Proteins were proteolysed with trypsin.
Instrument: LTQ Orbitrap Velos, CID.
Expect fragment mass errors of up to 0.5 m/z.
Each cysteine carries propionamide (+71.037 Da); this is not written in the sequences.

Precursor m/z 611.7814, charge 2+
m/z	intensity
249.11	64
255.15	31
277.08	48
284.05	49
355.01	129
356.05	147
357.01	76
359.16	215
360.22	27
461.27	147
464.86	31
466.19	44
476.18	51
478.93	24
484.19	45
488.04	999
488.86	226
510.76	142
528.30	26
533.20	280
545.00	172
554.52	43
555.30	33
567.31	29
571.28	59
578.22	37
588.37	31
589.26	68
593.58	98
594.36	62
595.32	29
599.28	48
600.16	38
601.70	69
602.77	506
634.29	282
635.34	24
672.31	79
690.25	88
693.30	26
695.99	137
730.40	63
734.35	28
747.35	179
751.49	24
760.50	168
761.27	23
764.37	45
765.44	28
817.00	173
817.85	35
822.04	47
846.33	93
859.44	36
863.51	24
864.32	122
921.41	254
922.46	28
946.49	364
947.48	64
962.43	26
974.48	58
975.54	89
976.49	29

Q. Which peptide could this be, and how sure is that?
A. {"DSVCLTCPSR": "99%"}

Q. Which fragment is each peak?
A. 284.05 -> b3-H2O | 359.16 -> y3 | 360.22 -> y3 M+1 | 461.27 -> y7²⁺ | 476.18 -> b4 | 510.76 -> y8²⁺ | 533.20 -> y4 | 571.28 -> b5-H2O | 589.26 -> b5 | 602.77 -> parent-H2O²⁺ | 634.29 -> y5 | 635.34 -> y5 M+1 | 672.31 -> b6-H2O | 690.25 -> b6 | 730.40 -> y6-NH3 | 747.35 -> y6 | 846.33 -> b7-H2O | 864.32 -> b7 | 921.41 -> y7 | 922.46 -> y7 M+1